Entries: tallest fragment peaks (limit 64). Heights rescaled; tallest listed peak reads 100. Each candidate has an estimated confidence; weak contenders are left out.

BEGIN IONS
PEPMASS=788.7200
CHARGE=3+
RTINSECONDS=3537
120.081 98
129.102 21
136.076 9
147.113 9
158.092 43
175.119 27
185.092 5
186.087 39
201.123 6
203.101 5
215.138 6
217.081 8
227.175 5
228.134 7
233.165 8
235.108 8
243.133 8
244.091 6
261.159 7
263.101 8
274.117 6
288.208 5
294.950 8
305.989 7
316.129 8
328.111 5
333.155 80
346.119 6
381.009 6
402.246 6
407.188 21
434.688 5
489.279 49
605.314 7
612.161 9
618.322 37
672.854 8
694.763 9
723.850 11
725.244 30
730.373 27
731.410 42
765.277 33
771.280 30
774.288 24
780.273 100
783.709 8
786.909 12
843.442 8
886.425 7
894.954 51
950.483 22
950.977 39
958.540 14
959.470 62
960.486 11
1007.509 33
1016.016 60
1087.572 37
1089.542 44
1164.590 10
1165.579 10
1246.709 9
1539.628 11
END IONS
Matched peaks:
imm F 120.081
a2+ 158.092
y1+ 175.119
b2+ 186.087
internal LE-CO 215.138
internal ES 217.081
internal LL 227.175
internal NL 228.134
internal FL-CO 233.165
internal LE 243.133
internal EN 244.091
internal FL 261.159
b3-NH3+ 316.129
b3+ 333.155
y3+ 402.246
y4+ 489.279
y5+ 618.322
y11++ 672.854
y12++ 730.373
y6+ 731.410
y13++ 786.909
b8-H2O+ 886.425
y15++ 894.954
y16-H2O++ 950.483
y16-H2O++ isotope 950.977
y8+ 958.540
y16++ 959.470
y17-NH3++ 1007.509
y17++ 1016.016
y9+ 1087.572
y18++ 1089.542
Candidate: NAFLESELDEKENLLESVQR at M+1 (0.90)
Elemental formula: C101H163N27O38
Calculated mass: 2362.1652 Da
Cleavages seen: 14 of 19
Observed mass: 2363.138 Da (M+1 peak)
Order not shown by the fragments: N1-A2, S6-E7, E10-K11, N13-L14, V18-Q19

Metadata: Sampled organism(s): Homo sapiens. Proteins were proteolysed with trypsin. Frag. method: HCD.